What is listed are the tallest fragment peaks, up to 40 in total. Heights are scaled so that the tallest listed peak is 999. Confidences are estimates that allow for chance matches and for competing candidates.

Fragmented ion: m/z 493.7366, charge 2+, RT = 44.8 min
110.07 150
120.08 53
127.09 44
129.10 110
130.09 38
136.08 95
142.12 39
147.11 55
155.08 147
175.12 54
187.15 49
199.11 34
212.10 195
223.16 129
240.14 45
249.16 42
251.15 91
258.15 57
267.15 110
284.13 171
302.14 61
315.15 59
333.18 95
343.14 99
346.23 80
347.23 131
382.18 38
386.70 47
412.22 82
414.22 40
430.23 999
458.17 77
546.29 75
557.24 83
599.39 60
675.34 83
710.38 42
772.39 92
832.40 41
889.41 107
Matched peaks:
  127.09 a2
  129.10 y1-H2O
  130.09 y1-NH3
  147.11 y1
  155.08 b2
  212.10 b3
  258.15 y2-H2O
  284.13 internal PGE
  315.15 a4
  333.18 y3
  343.14 b4
  412.22 y4-H2O
  430.23 y4
  557.24 b6
  832.40 y8
  889.41 y9
Peptide call: PGGMVDPGEK, probability 0.99
Modified residues: none
Molecular formula: C41H67N11O15S
Backbone bonds with an ion: 7 of 9
Measured neutral mass: 985.459 Da

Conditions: Sample species: Homo sapiens. Fragmentation type: HCD.